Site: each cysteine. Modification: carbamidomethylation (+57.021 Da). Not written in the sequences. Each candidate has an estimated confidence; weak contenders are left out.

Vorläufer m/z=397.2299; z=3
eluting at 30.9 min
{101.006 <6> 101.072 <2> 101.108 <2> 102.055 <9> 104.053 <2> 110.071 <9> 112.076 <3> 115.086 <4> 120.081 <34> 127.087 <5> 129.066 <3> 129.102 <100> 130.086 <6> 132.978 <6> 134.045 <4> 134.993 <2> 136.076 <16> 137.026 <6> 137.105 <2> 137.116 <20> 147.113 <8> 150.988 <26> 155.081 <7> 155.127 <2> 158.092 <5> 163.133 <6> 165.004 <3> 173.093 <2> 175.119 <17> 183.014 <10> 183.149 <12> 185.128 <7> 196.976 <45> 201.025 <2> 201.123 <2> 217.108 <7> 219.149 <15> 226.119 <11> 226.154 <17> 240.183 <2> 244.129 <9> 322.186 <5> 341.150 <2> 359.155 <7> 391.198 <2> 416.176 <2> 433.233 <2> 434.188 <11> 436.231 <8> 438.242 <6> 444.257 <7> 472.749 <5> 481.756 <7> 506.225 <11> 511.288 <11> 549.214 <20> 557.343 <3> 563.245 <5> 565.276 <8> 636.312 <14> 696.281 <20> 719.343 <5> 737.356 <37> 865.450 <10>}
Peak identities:
175.119  y1+ +R
322.186  y2+ +F
436.231  y3+ +N
565.276  y4+ +E
636.312  y5+ +A
737.356  y6+ +T
865.450  y7+ +K
433.233  y7++
481.756  y8++ +P
158.092  y1-NH3+
719.343  y6-H2O+
472.749  y8-H2O++
101.108  a1+
416.176  internal TAEN
102.055  imm E
120.081  imm F
Proposed peptides:
* KVPKTAENFR (0.99)
PTMs: none | Formula: C53H88N16O15 | Calculated monoisotopic mass: 1188.6615 Da | Precursor mass error: +5.3 ppm | Protein's organism: Homo sapiens

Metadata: The sample originates from Homo sapiens. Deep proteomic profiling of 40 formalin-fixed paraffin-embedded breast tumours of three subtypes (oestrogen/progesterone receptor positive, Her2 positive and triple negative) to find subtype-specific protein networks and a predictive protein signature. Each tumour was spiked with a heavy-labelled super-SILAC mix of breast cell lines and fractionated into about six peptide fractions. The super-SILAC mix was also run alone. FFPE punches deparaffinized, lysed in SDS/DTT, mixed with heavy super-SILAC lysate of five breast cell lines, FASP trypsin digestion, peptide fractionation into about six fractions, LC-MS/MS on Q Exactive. Acquired with HCD fragmentation.